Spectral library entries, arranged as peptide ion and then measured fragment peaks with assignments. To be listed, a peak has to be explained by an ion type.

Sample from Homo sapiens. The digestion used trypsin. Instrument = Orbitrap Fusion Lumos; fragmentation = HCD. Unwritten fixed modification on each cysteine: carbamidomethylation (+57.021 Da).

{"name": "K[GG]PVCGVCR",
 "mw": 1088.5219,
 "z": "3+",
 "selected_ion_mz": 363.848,
 "mzs": [112.086, 133.042, 158.092, 169.133, 175.119, 197.128, 218.059, 260.106, 317.129, 318.123, 335.150, 340.198, 417.191, 434.218, 439.268, 474.214, 491.240, 599.292, 634.247, 651.270, 656.315, 750.338, 847.393],
 "intensities": [6, 62, 10, 24, 44, 12, 8, 5, 16, 43, 89, 38, 5, 25, 53, 6, 100, 8, 16, 80, 8, 42, 28],
 "assignment": ["imm(R-NH3)", "imm(C(cam))", "y1-NH3", "internal PV-CO", "y1", "internal PV", "internal CG", "internal VC", "internal VCG", "y2-NH3", "y2", "b2", "y3-NH3", "y3", "b3", "y4-NH3", "y4", "b4", "y5-NH3", "y5", "b5", "y6", "y7"]}
Estimated probability: 99%

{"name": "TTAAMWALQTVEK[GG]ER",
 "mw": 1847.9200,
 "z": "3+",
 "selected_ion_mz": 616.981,
 "mzs": [159.091, 173.091, 175.107, 185.092, 201.122, 203.103, 256.128, 258.126, 274.120, 304.162, 389.163, 460.202, 493.257, 546.299, 675.343, 678.845, 687.369, 773.391, 774.411, 875.458, 985.511, 986.493, 1003.516, 1098.594, 1116.603, 1187.636],
 "intensities": [51, 8, 29, 19, 7, 22, 22, 17, 9, 11, 18, 19, 14, 22, 63, 9, 15, 9, 44, 100, 17, 19, 71, 12, 33, 44],
 "assignment": ["imm(W)", "internal TA", "a2", "b2-H2O", "internal TV", "b2", "b3-H2O", "internal WA", "internal AAM", "y2", "internal AMW", "internal AAMW", "y7-H2O^2+", "y3", "y4", "y10-NH3^2+", "y10^2+", "b13^2+", "y5", "y6", "y7-H2O", "y7-NH3", "y7", "y8-H2O", "y8", "y9"]}
Estimated probability: 99%

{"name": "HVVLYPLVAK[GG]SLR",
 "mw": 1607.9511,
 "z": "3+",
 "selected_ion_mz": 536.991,
 "mzs": [136.075, 175.119, 183.149, 209.139, 211.144, 213.160, 237.135, 288.204, 306.682, 309.190, 312.228, 318.195, 336.203, 344.710, 355.205, 375.236, 394.243, 449.288, 499.313, 584.356, 612.351, 617.373, 688.411, 709.407, 787.479, 794.494, 822.488, 900.562, 992.596, 997.618],
 "intensities": [18, 7, 7, 9, 6, 2, 11, 2, 3, 2, 2, 2, 10, 7, 17, 13, 5, 25, 13, 14, 100, 25, 89, 3, 72, 5, 29, 21, 3, 15],
 "assignment": ["imm(Y)", "y1", "internal PL-CO", "a2", "internal PL", "internal VL", "b2", "y2", "b5^2+", "y4^2+", "internal VVL", "b3-H2O", "b3", "y5^2+", "b6^2+", "y3", "y6^2+", "b4", "y8^2+", "a5", "b5", "y4", "y5", "b6", "y6", "a7", "b7", "y7", "b9", "y8"]}
Estimated probability: 99%

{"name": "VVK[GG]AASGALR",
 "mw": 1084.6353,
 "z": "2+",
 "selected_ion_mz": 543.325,
 "mzs": [171.148, 175.120, 199.143, 314.179, 416.258, 444.260, 493.796, 574.332, 645.371, 887.504],
 "intensities": [31, 14, 17, 21, 21, 48, 23, 60, 100, 83],
 "assignment": ["a2", "y1", "b2", "y7-H2O^2+", "y4", "y8^2+", "y9^2+", "y6", "y7", "y8"]}
Estimated probability: 99%